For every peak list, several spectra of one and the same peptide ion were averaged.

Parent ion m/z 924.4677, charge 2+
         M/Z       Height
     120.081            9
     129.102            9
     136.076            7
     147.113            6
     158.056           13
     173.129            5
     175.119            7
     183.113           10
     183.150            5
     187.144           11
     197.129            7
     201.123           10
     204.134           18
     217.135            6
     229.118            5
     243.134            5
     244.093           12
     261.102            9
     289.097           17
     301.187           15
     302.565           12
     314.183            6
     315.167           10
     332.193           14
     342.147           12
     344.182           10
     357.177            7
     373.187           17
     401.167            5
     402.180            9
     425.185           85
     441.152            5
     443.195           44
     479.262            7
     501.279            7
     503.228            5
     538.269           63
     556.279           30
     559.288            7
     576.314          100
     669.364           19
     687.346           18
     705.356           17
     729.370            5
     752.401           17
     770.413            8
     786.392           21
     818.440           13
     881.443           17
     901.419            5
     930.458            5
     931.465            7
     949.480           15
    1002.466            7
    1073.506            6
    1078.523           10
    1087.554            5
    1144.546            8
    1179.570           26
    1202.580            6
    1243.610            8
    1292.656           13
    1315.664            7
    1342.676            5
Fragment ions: {"576.31": "y5", "425.19": "b4-H2O", "538.27": "b5-H2O", "443.20": "b4", "556.28": "b5", "1179.57": "y10", "669.36": "b6", "204.13": "y2", "687.35": "y6-H2O", "881.44": "b8-H2O", "705.36": "y6", "373.19": "internal-PFQ", "752.40": "b7-H2O", "949.48": "y8", "332.19": "y3", "1292.66": "y11", "818.44": "y7", "342.15": "b3", "1078.52": "y9", "201.12": "internal-VT", "315.17": "y3-NH3", "344.18": "internal-LTE", "183.11": "internal-VT-H2O", "129.10": "y1-H2O", "120.08": "immonium F", "770.41": "b7", "479.26": "y4", "559.29": "y5-NH3", "931.47": "y8-H2O", "314.18": "y3-H2O", "147.11": "y1", "173.13": "internal-VT-CO", "243.13": "internal-LE"}
Sequences that fit:
1. C[+39.9949]VVTLLTEMLEPFQGK 0.99
Theoretical neutral mass: 1846.9209 Da
Matched intensity: 72%
Residues whose order the peaks leave open: C1-V3

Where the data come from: The sample analysed here came from Escherichia coli. Peptide fragmentation: HCD.